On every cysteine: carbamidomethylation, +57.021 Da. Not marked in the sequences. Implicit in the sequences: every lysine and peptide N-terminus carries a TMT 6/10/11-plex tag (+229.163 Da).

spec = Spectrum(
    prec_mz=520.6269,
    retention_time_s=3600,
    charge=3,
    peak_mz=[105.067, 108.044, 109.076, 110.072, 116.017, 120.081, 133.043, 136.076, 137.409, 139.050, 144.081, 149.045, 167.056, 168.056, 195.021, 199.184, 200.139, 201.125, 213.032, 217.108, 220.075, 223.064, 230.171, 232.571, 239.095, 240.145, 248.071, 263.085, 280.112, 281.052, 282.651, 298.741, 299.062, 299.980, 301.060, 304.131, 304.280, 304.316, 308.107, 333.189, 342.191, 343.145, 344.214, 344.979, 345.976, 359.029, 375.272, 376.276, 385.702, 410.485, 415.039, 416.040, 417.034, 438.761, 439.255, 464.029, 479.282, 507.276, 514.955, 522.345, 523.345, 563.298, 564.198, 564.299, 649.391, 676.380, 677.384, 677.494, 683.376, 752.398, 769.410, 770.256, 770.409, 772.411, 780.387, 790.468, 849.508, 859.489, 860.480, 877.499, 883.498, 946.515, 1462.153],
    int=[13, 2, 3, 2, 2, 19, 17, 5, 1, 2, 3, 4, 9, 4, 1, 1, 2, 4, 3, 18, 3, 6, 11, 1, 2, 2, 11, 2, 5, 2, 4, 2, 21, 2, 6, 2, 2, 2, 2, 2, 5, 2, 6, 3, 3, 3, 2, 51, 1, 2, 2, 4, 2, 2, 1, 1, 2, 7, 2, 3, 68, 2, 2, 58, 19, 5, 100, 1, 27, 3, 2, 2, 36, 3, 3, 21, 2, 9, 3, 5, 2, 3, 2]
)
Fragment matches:
376.276: y1
523.345: y2
683.376: y3
342.191: y3(2+)
770.409: y4
883.498: y5
344.214: b1
507.276: b2
564.299: b3
677.384: b4
790.468: b5
877.499: b6
752.398: y4-18
859.489: b6-18
860.480: b6-17
479.282: a2
649.391: a4
849.508: a6
514.955: prec-17(3+)
201.125: internal LS
220.075: internal SC-28
248.071: internal SC
280.112: internal CF-28
308.107: internal CF
120.081: imm(F)
133.043: imm(C(cam))
136.076: imm(Y)
230.171: tag ion
Likeliest peptide: NYGLLSCFK
How sure: 0.99
Chemical formula: C66[13C]8H116N14[15N]2O18S | Theoretical neutral mass: 1558.8583 Da | Error: +0.3 ppm | Explained intensity: 73% | Backbone bonds with an ion: 8 of 8 | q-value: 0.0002 | From protein: Somatotropin (Gh1, P01244) | Order taken from the database: none

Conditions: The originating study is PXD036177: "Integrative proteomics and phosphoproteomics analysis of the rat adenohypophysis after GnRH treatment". The sample derives from Rattus norvegicus. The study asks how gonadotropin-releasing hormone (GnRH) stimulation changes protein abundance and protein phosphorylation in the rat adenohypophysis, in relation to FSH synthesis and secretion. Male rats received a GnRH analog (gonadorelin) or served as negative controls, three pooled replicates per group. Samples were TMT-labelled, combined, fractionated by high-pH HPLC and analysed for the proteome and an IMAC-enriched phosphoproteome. Sample details: material: adenohypophysis; multiplexed conditions: negative control and GnRH (gonadorelin) treated. Peptides were generated by digestion with trypsin. Recorded with HCD fragmentation (instrument: Q Exactive HF).